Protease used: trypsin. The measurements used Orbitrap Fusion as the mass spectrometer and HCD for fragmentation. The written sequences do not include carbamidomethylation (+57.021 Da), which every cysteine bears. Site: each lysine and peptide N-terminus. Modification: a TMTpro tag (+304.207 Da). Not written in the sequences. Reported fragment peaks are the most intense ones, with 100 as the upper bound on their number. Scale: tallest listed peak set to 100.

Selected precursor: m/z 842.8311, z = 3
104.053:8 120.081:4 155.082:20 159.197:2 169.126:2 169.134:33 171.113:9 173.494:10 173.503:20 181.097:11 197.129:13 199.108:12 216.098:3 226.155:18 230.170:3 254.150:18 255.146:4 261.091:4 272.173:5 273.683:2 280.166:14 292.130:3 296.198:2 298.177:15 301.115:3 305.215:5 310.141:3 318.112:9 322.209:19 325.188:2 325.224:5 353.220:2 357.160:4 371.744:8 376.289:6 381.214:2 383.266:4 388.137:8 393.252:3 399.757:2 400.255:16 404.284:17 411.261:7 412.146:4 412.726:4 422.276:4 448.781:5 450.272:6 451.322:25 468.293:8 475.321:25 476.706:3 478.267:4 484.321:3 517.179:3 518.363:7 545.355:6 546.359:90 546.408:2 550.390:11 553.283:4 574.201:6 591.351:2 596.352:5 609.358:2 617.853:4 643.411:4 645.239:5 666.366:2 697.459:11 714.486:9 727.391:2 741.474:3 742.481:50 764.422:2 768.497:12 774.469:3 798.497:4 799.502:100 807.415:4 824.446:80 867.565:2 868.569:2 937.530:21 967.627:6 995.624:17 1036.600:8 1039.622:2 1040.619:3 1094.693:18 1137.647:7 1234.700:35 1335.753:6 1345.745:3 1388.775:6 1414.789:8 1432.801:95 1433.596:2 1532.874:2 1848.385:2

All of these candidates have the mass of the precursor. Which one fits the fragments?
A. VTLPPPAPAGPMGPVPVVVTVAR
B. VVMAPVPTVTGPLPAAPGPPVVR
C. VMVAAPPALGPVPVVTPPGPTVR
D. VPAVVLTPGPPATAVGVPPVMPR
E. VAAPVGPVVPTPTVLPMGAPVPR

E
Counting the matched b and y ions gives 1 for A, 1 for B, 2 for C, 3 for D and 21 for E.

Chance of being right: 0.99
Annotation: y2+ at 272.17 | y4+ at 468.29 | y6+ at 596.35 | y7+ at 727.39 | y8+ at 824.45 | y8++ at 412.73 | y9+ at 937.53 | y10+ at 1036.60 | y11+ at 1137.65 | y12+ at 1234.70 | y12++ at 617.85 | y13+ at 1335.75 | y14+ at 1432.80 | b1+ at 404.28 | b2+ at 475.32 | b3+ at 546.36 | b4+ at 643.41 | b5+ at 742.48 | b6+ at 799.50 | b8+ at 995.62 | b9+ at 1094.69 | y2-NH3+ at 255.15 | y8-NH3+ at 807.42 | y14-H2O+ at 1414.79 | a1+ at 376.29 | a3+ at 518.36 | a5+ at 714.49 | a8+ at 967.63 | internal-GP at 155.08 | internal-PV-CO at 169.13 | internal-PT-CO at 171.11 | internal-PT-H2O at 181.10 | internal-PV at 197.13 | internal-PT at 199.11 | internal-PVG at 254.15 | internal-VPT-H2O at 280.17 | internal-PVV at 296.20 | internal-VPT at 298.18 | internal-APVG at 325.19 | internal-VGPV at 353.22 | internal-PMGA at 357.16 | internal-PVVP at 393.25 | internal-PTVL at 411.26 | internal-PVGPV at 450.27 | internal-PMGAPV at 553.28 | internal-PVVPTP at 591.35 | internal-PTPTVL at 609.36 | imm M at 104.05 | tag ion at 305.22